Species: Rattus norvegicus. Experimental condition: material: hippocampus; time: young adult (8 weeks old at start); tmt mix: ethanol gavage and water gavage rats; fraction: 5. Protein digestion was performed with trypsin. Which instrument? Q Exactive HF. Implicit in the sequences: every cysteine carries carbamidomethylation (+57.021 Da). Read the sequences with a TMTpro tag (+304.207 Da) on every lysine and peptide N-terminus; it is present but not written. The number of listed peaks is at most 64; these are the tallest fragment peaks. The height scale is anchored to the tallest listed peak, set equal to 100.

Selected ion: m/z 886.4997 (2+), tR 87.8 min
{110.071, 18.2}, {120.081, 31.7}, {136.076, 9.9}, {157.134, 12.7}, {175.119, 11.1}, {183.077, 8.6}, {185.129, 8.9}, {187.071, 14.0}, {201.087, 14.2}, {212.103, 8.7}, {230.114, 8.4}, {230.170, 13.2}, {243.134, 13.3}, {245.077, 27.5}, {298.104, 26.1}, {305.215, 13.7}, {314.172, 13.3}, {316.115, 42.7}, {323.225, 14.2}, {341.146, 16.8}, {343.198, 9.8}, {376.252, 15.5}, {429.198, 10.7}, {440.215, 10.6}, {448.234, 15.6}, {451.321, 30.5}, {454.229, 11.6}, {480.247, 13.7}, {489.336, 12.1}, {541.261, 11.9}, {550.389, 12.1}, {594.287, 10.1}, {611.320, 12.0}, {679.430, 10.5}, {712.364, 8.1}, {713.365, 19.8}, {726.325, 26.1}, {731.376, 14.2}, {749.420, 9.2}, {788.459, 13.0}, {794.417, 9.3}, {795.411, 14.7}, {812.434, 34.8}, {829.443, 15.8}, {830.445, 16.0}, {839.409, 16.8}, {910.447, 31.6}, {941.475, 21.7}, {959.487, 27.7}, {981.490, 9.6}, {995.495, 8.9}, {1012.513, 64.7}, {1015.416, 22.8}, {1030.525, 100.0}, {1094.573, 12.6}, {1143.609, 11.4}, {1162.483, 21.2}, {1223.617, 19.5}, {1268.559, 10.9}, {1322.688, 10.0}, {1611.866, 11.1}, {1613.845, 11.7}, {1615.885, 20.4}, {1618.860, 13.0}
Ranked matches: {"ALMECALEVK": "probable"}
Mods: only the fixed ones
Theoretical neutral mass: 1770.9869 Da
Backbone bonds with an ion: 6 of 9
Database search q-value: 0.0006
Protein match: Adenomatous polyposis coli protein (Apc, P70478)
Residues: 569-578
Taxon: Rattus norvegicus
Measured neutral mass: 1770.985 Da
Peak assignments:
451.32: y(1)
550.39: y(2)
679.43: y(3)
376.25: b(1)
489.34: b(2)
749.42: b(4)
305.22: tag ion